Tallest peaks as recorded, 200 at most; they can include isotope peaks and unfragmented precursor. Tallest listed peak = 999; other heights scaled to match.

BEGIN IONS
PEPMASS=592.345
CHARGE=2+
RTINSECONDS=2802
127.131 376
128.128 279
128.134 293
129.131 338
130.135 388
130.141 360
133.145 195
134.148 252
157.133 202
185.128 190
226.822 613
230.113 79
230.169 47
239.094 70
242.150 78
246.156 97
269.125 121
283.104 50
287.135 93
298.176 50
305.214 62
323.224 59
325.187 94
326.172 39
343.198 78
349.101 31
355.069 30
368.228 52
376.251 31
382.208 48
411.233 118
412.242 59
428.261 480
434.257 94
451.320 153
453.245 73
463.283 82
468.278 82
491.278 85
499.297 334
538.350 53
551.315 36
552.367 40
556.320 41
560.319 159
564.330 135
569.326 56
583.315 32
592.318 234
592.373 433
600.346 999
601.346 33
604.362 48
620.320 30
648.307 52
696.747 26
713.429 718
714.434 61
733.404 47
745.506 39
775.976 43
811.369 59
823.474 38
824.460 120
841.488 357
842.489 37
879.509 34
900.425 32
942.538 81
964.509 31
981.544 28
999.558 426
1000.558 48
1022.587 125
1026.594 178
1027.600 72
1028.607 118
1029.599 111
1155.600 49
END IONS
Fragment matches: [(428.261, "y4"), (499.297, "y5"), (600.346, "y6"), (713.429, "y7"), (841.488, "y8"), (942.538, "y9"), (999.558, "y10"), (185.128, "b2"), (242.150, "b3"), (343.198, "b4"), (411.233, "y4-NH3"), (583.315, "y6-NH3"), (823.474, "y8-H2O"), (824.460, "y8-NH3"), (412.242, "y8-H2O²⁺"), (981.544, "y10-H2O"), (491.278, "y10-H2O²⁺"), (325.187, "b4-H2O"), (453.245, "b5-H2O"), (157.133, "a2"), (230.113, "int TQ"), (269.125, "int GTQ-H2O"), (287.135, "int GTQ"), (127.131, "reporter"), (128.128, "reporter"), (128.134, "reporter"), (129.131, "reporter"), (130.135, "reporter"), (130.141, "reporter"), (133.145, "reporter"), (134.148, "reporter"), (601.346, "y6 13C"), (714.434, "y7 13C"), (842.489, "y8 13C"), (1000.558, "y10 13C")]
Proposed peptide: ALGTQITAPVGR
Match confidence: confident
Mods: none | Elemental formula: C51H90N16O16 | Theoretical neutral mass: 1182.6721 Da | Backbone bonds with an ion: 7 of 11 | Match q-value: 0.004 | Protein match: ATP synthase subunit beta (atpD, Q6MGM7) | Residues: 76-87 | Organism: Bdellovibrio bacteriovorus | Stretches of unproven order: A1-L2, P9-R12

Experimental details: enzyme=trypsin. Instrument for these spectra: Orbitrap Fusion Lumos.